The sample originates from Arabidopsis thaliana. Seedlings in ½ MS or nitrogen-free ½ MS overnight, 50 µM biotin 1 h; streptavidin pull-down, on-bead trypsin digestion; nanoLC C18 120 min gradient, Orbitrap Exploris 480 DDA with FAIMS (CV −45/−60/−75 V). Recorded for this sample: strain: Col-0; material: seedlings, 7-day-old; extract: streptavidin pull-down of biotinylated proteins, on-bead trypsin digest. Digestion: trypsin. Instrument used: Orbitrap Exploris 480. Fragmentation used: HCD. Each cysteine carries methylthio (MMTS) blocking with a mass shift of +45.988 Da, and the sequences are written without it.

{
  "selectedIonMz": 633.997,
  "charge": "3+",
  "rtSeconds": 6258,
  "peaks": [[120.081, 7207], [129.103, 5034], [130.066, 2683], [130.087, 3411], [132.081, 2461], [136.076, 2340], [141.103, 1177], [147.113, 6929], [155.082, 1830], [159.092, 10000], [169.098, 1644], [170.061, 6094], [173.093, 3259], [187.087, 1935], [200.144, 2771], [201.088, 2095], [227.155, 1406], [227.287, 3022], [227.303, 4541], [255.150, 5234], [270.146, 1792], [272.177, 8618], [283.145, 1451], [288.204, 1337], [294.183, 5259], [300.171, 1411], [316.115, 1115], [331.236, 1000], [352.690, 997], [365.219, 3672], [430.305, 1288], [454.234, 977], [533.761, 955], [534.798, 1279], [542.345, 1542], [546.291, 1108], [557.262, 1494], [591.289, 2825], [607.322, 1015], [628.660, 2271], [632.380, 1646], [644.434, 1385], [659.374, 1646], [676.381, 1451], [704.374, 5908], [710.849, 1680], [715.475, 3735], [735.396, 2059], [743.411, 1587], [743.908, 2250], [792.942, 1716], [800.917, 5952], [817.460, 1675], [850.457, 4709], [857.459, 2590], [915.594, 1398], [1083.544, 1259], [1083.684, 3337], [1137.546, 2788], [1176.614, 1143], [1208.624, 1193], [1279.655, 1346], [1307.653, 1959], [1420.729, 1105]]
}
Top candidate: WLMYLREEFPAVAFK
Estimated confidence: 99%
Competing matches: none
Modifications: none; Formula: C93H134N20O21S; Theoretical neutral mass: 1898.9753 Da; Explained intensity: 39%; Bonds covered: 7 of 14; Measured neutral mass: 1898.969 Da; Stretches of unproven order: Y4-F9, P10-V12
Assigned peaks: 159.092 is imm. W | 272.177 is a2 | 120.081 is imm. F | 147.113 is y1 | 800.917 is y13++ | 294.183 is y2 | 129.103 is y1-H2O | 365.219 is y3 | 130.087 is y1-NH3 | 857.459 is y14++ | 136.076 is imm. Y | 735.396 is y12++ | 632.380 is y6 | 300.171 is b2 | 1176.614 is y10-NH3